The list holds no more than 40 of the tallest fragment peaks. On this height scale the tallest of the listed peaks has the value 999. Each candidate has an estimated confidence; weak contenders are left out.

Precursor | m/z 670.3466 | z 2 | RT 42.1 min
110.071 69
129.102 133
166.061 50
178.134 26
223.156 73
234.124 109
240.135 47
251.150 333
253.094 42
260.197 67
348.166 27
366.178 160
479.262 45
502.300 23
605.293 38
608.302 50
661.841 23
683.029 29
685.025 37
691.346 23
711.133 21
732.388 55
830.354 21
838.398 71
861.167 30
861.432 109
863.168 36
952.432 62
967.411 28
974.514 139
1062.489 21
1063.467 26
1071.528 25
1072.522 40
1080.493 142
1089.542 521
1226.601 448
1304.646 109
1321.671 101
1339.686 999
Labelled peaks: imm H (110.071), a2 (223.156), b2 (251.150), internal HD (253.094), y2 (260.197), b3-H2O (348.166), b3 (366.178), b4 (479.262), y4 (502.300), y10-NH3(2+) (605.293), b5 (608.302), b6-H2O (691.346), y6 (732.388), b7 (838.398), y7 (861.432), b8 (952.432), y8 (974.514), b9-H2O (1062.489), b9-NH3 (1063.467), y9-H2O (1071.528), y9-NH3 (1072.522), b9 (1080.493), y9 (1089.542), y10 (1226.601), precursor (1339.686)
Putative peptide: LHDIETENQKL (prob. 99%)
Formula: C57H94N16O21 | Calculated monoisotopic mass: 1338.6779 Da | Share of listed intensity explained: 82% | Cleavages seen: 8 of 10 | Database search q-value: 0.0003 | Taxon: Homo sapiens

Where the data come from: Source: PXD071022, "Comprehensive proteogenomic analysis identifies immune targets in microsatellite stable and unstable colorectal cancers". Source organism: Homo sapiens. Sample details: material: primary tumor tissue (colon); clinical group: colorectal adenocarcinoma; extract: HLA class I peptides (W6/32 immunoprecipitation). The spectra come from peptides that were not subjected to protease digestion. Instrument for these spectra: Orbitrap Ascend.